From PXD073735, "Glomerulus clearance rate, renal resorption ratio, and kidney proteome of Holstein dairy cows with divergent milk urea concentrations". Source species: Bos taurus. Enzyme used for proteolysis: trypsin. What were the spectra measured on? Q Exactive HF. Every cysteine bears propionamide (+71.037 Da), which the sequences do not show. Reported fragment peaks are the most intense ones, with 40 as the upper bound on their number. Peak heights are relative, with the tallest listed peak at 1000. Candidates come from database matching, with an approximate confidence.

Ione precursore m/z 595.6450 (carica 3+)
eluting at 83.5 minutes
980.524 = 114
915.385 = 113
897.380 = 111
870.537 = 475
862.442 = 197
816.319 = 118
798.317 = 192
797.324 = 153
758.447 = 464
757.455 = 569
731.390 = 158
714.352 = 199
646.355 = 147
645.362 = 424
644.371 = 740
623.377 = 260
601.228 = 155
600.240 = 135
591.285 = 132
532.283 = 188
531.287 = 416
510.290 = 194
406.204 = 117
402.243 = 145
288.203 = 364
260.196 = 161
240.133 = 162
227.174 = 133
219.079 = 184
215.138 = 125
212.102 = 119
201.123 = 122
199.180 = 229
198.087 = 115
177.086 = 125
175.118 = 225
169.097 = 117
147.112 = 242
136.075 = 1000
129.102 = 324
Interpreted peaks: none made
Candidates, best first: none found
Neutral mass: 1783.913 Da